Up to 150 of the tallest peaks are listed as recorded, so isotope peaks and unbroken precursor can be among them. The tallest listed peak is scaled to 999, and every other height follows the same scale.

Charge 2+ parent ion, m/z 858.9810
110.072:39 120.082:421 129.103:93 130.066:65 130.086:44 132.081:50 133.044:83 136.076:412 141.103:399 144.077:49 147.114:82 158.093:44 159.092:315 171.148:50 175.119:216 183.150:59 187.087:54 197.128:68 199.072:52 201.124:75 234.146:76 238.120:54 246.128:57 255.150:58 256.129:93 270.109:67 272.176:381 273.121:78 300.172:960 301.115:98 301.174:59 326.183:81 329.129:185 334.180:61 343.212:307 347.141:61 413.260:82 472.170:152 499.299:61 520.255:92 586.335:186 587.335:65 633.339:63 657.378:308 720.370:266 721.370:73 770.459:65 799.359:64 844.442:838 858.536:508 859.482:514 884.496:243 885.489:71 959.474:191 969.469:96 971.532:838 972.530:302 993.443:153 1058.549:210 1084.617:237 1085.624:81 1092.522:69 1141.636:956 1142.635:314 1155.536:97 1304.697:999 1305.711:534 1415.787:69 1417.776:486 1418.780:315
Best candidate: IWIYGISNLASGVPAR
How sure: 0.99
Formula: C80H125N21O21
Monoisotopic mass: 1715.9359 Da
Precursor error: +6.7 ppm
Bond coverage: 12 of 15
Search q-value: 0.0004
Measured neutral mass: 1715.947 Da
Fragment annotation: 175.119: y1, 343.212: y3, 499.299: y5, 586.335: y6, 657.378: y7, 770.459: y8, 884.496: y9, 971.532: y10, 1084.617: y11, 1141.636: y12, 1304.697: y13, 1417.776: y14, 300.172: b2, 413.260: b3, 633.339: b5, 158.093: y1-17, 326.183: y3-17, 272.176: a2, 197.128: int. VP, 201.124: int. IS, 334.180: int. IYG, 520.255: int. WIYG, 136.076: imm(Y), 159.092: imm(W), 301.174: b2 M+1, 587.335: y6 M+1, 972.530: y10 M+1, 1085.624: y11 M+1, 1142.635: y12 M+1, 1305.711: y13 M+1, 1418.780: y14 M+1

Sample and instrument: Proteins were proteolysed with trypsin. How were the spectra acquired? On Orbitrap Fusion Lumos, using HCD.